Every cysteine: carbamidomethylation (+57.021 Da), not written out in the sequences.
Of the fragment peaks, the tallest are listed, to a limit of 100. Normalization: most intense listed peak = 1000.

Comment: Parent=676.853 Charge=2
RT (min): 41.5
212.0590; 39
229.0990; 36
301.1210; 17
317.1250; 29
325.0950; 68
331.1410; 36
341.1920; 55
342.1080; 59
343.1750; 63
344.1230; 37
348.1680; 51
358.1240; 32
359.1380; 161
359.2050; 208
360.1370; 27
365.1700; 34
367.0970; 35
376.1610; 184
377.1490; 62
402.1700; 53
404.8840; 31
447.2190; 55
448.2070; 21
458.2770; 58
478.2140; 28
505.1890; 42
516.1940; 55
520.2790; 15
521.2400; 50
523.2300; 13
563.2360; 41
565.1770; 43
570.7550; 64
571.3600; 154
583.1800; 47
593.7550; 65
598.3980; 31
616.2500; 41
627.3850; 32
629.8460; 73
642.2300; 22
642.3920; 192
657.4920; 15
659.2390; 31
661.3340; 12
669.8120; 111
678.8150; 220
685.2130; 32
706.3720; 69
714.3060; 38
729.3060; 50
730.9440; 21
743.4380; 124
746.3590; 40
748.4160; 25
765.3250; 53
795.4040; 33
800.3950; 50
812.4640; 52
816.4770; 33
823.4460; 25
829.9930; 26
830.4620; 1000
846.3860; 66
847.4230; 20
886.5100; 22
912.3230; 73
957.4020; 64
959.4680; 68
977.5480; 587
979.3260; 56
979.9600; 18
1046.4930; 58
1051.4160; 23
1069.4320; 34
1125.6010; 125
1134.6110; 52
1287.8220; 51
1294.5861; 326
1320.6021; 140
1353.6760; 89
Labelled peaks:
* 359.2050 = y3
* 458.2770 = y4
* 571.3600 = y5
* 642.3920 = y6
* 743.4380 = y7
* 830.4620 = y8
* 977.5480 = y9
* 376.1610 = b3
* 523.2300 = b4
* 341.1920 = y3-H2O
* 812.4640 = y8-H2O
* 359.1380 = b3-NH3
* 765.3250 = b7-NH3
* 348.1680 = a3
Likeliest peptide: NNFFSTALVSPR
How sure: very strong, 99%
Alternative assignments: nothing close
Formula: C61H93N17O18
Calculated mass: 1351.6884 Da
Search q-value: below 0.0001
Protein: TonB-dependent transporter Oar-like beta-barrel domain-containing protein (Fjoh_3920, A5FCY5)
Location: 620-631
Neutral mass: 1351.691 Da
Order not fixed by the main ion series: N1-F3, S10-R12

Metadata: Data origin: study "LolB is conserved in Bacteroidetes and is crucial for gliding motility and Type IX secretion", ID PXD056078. Sample organism: Flavobacterium johnsoniae. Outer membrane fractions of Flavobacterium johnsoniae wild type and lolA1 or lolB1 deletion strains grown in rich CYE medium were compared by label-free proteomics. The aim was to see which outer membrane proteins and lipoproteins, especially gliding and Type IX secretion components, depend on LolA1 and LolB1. Digestion: trypsin. The mass spectrometer used for acquisition was timsTOF Pro.